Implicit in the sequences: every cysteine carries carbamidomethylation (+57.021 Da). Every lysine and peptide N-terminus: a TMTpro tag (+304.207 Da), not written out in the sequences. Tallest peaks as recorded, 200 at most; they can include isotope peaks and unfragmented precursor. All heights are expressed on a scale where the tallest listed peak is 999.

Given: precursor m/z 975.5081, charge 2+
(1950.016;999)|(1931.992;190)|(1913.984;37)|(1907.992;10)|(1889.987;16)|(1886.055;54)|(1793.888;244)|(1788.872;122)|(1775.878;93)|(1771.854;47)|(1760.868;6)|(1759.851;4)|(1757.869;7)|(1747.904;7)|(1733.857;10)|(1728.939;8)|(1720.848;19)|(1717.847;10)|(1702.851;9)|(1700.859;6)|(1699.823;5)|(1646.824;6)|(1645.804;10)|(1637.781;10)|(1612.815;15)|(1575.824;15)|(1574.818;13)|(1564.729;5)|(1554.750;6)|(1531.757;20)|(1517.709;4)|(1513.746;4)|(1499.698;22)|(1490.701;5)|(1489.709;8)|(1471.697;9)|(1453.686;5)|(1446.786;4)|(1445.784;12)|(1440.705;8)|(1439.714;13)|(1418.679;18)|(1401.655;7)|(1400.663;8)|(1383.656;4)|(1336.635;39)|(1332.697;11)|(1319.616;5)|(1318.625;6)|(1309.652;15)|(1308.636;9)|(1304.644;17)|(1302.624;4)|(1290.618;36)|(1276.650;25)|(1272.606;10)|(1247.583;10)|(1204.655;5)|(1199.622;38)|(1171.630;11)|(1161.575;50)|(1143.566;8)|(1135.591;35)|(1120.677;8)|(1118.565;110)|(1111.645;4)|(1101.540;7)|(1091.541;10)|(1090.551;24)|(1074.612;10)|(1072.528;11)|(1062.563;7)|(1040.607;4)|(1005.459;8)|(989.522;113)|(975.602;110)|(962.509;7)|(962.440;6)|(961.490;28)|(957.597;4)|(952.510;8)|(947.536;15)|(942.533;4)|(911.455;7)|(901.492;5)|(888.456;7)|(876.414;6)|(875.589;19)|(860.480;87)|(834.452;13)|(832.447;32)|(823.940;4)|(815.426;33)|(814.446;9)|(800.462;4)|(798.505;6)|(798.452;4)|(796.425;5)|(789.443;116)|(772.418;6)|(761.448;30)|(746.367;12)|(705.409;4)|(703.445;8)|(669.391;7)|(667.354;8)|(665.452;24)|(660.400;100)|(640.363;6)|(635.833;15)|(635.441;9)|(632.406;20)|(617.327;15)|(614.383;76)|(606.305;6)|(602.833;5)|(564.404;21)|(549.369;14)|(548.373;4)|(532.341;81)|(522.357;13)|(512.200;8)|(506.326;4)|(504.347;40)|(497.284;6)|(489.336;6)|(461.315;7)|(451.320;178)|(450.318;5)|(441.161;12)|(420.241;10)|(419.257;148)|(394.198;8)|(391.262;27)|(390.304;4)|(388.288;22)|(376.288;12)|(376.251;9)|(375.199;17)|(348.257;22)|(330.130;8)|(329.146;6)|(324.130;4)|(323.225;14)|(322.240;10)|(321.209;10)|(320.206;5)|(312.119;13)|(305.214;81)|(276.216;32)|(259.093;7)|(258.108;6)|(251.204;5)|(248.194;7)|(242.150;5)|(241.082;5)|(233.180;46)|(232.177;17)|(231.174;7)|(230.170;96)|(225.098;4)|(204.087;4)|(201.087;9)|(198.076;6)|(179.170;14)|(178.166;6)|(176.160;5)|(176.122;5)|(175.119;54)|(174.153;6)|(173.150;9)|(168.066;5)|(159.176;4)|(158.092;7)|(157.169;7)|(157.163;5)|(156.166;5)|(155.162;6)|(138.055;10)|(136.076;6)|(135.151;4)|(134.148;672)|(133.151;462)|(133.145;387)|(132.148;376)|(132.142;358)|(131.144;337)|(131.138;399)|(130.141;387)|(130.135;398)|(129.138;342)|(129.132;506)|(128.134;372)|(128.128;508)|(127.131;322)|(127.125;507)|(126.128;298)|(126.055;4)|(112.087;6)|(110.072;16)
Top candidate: NLQEAEEW[Dioxidation]YK, very likely
Molecular formula: C75[13C]14H134N16[15N]4O28; Mass error: -0.6 ppm; Bonds covered: 9 of 9; Stretches of unproven order: none
Marked peaks:
1950.016  precursor
134.148  tag reporter
128.128  tag reporter
127.125  tag reporter
129.132  tag reporter
133.151  tag reporter
131.138  tag reporter
130.135  tag reporter
130.141  tag reporter
133.145  tag reporter
132.148  tag reporter
128.134  tag reporter
132.142  tag reporter
129.138  tag reporter
131.144  tag reporter
127.131  tag reporter
126.128  tag reporter
451.320  y1
419.257  b1
789.443  b4
989.522  b6
1118.565  b7
660.400  b3
860.480  b5
532.341  b2
305.214  intact tag
614.383  y2
1161.575  y6
504.347  a2
1336.635  b8
1290.618  y7
815.426  y3-NH3
832.447  y3
761.448  a4
961.490  y4
391.262  a1
1499.698  b9
1531.757  y9
632.406  a3
1418.679  y8
312.119  int(EAE-H2O)
1072.528  y5-H2O
1272.606  y7-H2O
1308.636  a8
1471.697  a9
814.446  y3-H2O
1400.663  y8-H2O
1143.566  y6-H2O
330.130  int(EAE)
1401.655  y8-H2O iso1
1101.540  b7-NH3
136.076  imm(Y)
1318.625  b8-H2O
772.418  b4-NH3
329.146  int(QEA)
1513.746  y9-H2O
135.151  tag reporter

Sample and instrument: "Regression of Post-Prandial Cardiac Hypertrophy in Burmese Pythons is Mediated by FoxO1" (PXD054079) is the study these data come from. The sample was taken from Python bivittatus. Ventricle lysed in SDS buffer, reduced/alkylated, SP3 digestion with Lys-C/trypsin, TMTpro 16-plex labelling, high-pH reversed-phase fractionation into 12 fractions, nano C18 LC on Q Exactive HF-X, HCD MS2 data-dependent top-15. Sample conditions: material: heart ventricle tissue; mixed: pooled feeding timepoints (TMT multiplex). Peptides were produced with trypsin as the protease. These spectra were measured on Q Exactive HF-X. Fragment m/z values are singly charged equivalents where a charge could be assigned, and as recorded otherwise.